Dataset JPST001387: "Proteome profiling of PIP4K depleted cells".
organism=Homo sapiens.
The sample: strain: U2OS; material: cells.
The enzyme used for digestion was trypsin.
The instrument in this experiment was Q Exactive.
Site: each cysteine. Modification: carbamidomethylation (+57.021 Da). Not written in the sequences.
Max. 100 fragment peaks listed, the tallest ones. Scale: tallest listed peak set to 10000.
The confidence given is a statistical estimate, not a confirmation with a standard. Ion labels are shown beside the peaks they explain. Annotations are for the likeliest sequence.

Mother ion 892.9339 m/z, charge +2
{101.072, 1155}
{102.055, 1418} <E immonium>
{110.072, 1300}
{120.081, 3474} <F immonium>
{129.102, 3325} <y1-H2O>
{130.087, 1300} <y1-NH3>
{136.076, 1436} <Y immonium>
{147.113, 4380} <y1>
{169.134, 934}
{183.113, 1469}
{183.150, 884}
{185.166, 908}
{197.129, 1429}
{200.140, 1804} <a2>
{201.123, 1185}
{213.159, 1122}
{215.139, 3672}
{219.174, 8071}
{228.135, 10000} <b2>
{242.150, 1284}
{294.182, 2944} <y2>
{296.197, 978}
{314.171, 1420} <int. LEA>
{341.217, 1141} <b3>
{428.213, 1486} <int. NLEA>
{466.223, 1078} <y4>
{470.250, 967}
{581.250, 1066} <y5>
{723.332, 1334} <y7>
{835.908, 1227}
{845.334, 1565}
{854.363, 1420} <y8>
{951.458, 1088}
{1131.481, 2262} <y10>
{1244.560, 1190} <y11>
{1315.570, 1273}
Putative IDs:
1. LNLEAINYMAADGDFK 0.99
Mods: none
Elemental formula: C79H121N19O26S
Monoisotopic mass: 1783.8451 Da
Precursor mass error: +4.6 ppm
Explained intensity: 58%
Neutral mass: 1783.853 Da